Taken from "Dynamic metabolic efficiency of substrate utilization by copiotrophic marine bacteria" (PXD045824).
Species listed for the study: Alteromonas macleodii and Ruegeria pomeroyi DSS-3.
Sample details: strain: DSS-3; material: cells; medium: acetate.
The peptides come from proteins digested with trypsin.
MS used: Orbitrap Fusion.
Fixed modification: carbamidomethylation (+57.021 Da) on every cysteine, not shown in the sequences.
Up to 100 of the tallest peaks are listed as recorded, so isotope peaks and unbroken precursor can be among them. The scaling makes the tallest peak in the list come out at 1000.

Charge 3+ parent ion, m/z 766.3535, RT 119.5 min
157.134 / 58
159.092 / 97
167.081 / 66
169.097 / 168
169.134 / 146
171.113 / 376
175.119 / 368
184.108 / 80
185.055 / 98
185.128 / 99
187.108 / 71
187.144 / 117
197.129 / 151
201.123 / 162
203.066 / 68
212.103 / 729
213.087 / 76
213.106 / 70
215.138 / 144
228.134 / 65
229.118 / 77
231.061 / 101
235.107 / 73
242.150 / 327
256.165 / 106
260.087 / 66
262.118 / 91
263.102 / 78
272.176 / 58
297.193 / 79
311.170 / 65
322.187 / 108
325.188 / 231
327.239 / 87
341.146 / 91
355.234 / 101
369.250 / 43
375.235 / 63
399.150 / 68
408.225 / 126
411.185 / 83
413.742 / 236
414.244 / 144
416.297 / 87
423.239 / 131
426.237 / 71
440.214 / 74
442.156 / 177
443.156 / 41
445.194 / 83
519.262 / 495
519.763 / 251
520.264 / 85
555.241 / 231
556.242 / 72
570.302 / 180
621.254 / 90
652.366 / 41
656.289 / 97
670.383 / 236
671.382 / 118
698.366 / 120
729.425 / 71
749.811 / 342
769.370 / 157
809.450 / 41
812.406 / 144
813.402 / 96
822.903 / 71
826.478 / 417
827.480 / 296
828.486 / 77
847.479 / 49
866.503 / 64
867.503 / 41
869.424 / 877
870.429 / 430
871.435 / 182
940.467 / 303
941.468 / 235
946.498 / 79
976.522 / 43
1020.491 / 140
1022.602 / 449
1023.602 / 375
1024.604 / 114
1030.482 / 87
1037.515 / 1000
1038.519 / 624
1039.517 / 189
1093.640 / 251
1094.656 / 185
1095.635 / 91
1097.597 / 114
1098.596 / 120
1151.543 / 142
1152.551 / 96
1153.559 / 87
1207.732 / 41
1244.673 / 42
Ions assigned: 175.119 -> y1 | 322.187 -> y2 | 423.239 -> y3 | 570.302 -> y4 | 698.366 -> y5 | 812.406 -> y6 | 869.424 -> y7 | 940.467 -> y8 | 1037.515 -> y9 | 519.262 -> y9^2 | 231.061 -> b2 | 442.156 -> b4 | 555.241 -> b5 | 656.289 -> b6 | 769.370 -> b7 | 1020.491 -> y9-NH3 | 203.066 -> a2 | 325.188 -> int. PNI | 426.237 -> int. PNIT | 440.214 -> int. DPNI | 445.194 -> int. TLDD | 443.156 -> b4 iso1 | 519.763 -> y9^2 iso1 | 520.264 -> y9^2 iso2 | 556.242 -> b5 iso1 | 813.402 -> y6 iso1 | 870.429 -> y7 iso1 | 871.435 -> y7 iso2 | 941.468 -> y8 iso1 | 1038.519 -> y9 iso1 | 1039.517 -> y9 iso2
Suggested sequence: DDPNITLDDFNPAGNQFTFR (very strong)
Modified residues: none; Molecular formula: C101H145N27O35; Calculated mass: 2296.0396 Da; Precursor mass error: -0.4 ppm; Intensity explained: 44%; Bond coverage: 14 of 19; Taxon: Ruegeria pomeroyi
Another precursor seems to contribute: VAALLSGDVDFIAPVPPTDLKR, 3+, precursor 765.43. Ions: 171.113 -> b2 | 242.150 -> b3 | 355.234 -> b4 | 416.297 -> y3 | 729.425 -> y6 | 826.478 -> y7 | 1022.602 -> y9 | 1093.640 -> y10